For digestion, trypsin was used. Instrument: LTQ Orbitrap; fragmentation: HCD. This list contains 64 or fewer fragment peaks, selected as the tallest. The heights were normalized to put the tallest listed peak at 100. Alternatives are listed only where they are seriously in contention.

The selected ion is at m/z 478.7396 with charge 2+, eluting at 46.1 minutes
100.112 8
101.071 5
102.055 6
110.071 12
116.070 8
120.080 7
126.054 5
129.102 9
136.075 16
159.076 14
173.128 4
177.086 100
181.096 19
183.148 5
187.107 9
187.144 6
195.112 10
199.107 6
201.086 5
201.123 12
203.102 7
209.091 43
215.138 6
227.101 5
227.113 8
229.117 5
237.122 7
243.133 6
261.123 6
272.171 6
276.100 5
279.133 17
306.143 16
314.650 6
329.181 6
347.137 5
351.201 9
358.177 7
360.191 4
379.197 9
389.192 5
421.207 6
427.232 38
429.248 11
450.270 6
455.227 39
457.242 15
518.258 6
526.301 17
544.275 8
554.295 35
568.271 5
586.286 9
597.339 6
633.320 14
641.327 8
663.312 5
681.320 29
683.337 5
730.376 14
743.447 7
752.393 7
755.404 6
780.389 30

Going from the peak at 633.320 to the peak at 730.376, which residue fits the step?
The two peaks differ by 97.056; this matches proline (P), residue mass 97.053.

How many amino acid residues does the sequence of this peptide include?
Residues: 9.

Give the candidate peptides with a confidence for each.
EPPPPYVSA [0.99]

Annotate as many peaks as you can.
a1 at 102.055 | imm(Y) at 136.075 | y2-18 at 159.076 | y2 at 177.086 | a2 at 199.107 | b2-18 at 209.091 | b2 at 227.101 | b3-18 at 306.143 | int. PPY at 358.177 | int. PYV at 360.191 | b4 at 421.207 | int. PPPY at 455.227 | int. PPYV at 457.242 | b5 at 518.258 | int. PPYVS at 544.275 | int. PPPYV at 554.295 | y6 at 633.320 | int. PPPYVS at 641.327 | b6-18 at 663.312 | b6 at 681.320 | y7 at 730.376 | a7 at 752.393 | b7 at 780.389

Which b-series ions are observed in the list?
b2, b4, b5, b6 and b7.

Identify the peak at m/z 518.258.
mz=518.258; ion=b5; description=the first 5 residues (EPPPP), charge 1+